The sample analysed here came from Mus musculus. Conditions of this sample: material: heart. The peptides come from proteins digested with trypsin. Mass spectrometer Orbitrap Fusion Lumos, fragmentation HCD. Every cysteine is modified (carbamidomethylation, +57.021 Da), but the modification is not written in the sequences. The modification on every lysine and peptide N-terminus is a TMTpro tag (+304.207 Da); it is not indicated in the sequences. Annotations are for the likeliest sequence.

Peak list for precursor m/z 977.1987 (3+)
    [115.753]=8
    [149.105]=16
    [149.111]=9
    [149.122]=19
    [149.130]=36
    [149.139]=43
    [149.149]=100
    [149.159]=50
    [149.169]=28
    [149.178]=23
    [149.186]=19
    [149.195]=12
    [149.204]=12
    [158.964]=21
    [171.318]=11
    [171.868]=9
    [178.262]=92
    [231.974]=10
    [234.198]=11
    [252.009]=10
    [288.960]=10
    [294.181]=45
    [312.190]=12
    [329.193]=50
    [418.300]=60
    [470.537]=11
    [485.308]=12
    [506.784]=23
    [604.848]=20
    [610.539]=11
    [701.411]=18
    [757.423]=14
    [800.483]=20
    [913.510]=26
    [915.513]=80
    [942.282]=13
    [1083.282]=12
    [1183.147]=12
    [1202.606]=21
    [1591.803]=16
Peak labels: 294.181: PLT-H2O internal; 312.190: PLT internal; 329.193: y3; 418.300: b1; 701.411: b4; 757.423: y7; 800.483: b5; 913.510: y9; 915.513: b6; 1202.606: y12
Putative peptide: IPADVDPLTITSSLSSDGVLTVN[Deamidated]GPR - fairly high, 90%
PTMs: deamidation on N23; Theoretical neutral mass: 2928.5616 Da; Mass error: +4.3 ppm; Explained intensity: 34%; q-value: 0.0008; Organism: Mus musculus; Measured neutral mass: 2928.574 Da